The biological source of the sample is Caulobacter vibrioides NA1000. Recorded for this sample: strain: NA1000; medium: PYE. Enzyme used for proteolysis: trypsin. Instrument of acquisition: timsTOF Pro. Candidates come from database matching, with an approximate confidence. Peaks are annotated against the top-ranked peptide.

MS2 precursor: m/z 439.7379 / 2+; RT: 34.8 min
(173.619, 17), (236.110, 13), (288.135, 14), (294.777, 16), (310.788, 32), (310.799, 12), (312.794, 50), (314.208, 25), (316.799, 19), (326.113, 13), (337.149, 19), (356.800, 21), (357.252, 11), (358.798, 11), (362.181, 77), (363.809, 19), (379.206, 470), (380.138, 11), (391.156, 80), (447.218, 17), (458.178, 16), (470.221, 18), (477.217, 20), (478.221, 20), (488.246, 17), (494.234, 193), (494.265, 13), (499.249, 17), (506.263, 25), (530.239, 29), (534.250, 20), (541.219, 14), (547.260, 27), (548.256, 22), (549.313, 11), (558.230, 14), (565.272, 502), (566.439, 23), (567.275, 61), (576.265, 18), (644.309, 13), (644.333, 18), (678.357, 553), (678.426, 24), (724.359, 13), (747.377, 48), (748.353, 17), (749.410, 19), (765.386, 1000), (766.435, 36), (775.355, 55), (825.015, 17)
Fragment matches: [(379.206, "y3 +FGR"), (494.234, "y4 +D"), (565.272, "y5 +A"), (678.357, "y6 +L"), (765.386, "y7 +S"), (314.208, "b3 +ISL"), (362.181, "y3-NH3"), (547.260, "y5-H2O"), (747.377, "y7-H2O"), (748.353, "y7-NH3")]
Ranked matches:
  ISLADFGR | 0.99
Intensity explained: 76%
Backbone bonds with an ion: 5 of 7
Source protein: Adenosylhomocysteinase (ahcY, Q9ABH0)
Position in protein: 9-16
Precursor neutral mass: 877.461 Da
Order taken from the database: F6-R8